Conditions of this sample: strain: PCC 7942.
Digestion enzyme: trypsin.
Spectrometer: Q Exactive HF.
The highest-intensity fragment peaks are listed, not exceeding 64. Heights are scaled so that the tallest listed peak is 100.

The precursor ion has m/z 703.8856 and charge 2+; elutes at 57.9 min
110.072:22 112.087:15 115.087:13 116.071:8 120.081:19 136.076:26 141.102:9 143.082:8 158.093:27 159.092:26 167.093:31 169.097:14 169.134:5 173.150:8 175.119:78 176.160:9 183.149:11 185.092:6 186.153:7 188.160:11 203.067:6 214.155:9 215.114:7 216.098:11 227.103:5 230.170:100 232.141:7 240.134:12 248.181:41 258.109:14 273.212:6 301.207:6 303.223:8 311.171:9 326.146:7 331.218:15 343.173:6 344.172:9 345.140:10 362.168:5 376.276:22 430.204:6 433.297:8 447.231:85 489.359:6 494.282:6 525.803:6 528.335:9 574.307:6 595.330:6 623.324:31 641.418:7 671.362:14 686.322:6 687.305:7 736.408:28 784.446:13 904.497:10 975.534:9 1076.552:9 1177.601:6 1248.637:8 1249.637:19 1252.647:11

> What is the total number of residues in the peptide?
10 residues in total.

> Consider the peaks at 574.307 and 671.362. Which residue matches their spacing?
Difference 97.055, in line with proline (P) (residue mass 97.053).

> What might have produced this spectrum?
  (+229.16)-TYELPAAAWR | firm

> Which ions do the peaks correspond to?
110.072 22 unassigned
112.087 15 imm(R-NH3)
115.087 13 unassigned
116.071 8 unassigned
120.081 19 unassigned
136.076 26 imm(Y)
141.102 9 unassigned
143.082 8 unassigned
158.093 27 y1-NH3
159.092 26 imm(W)
167.093 31 unassigned
169.097 14 unassigned
169.134 5 unassigned
173.150 8 unassigned
175.119 78 y1
176.160 9 unassigned
183.149 11 unassigned
185.092 6 unassigned
186.153 7 unassigned
188.160 11 unassigned
203.067 6 unassigned
214.155 9 unassigned
215.114 7 unassigned
216.098 11 unassigned
227.103 5 unassigned
230.170 100 whole tag
232.141 7 unassigned
240.134 12 int(PAA)
248.181 41 unassigned
258.109 14 unassigned
273.212 6 unassigned
301.207 6 unassigned
303.223 8 a1
311.171 9 int(PAAA)
326.146 7 unassigned
331.218 15 b1
343.173 6 unassigned
344.172 9 y2-NH3
345.140 10 unassigned
362.168 5 unassigned
376.276 22 unassigned
430.204 6 unassigned
433.297 8 unassigned
447.231 85 unassigned
489.359 6 unassigned
494.282 6 b2
525.803 6 unassigned
528.335 9 unassigned
574.307 6 y5
595.330 6 a3
623.324 31 b3
641.418 7 unassigned
671.362 14 y6
686.322 6 unassigned
687.305 7 unassigned
736.408 28 b4
784.446 13 y7
904.497 10 b6
975.534 9 b7
1076.552 9 y9
1177.601 6 unassigned
1248.637 8 unassigned
1249.637 19 unassigned
1252.647 11 unassigned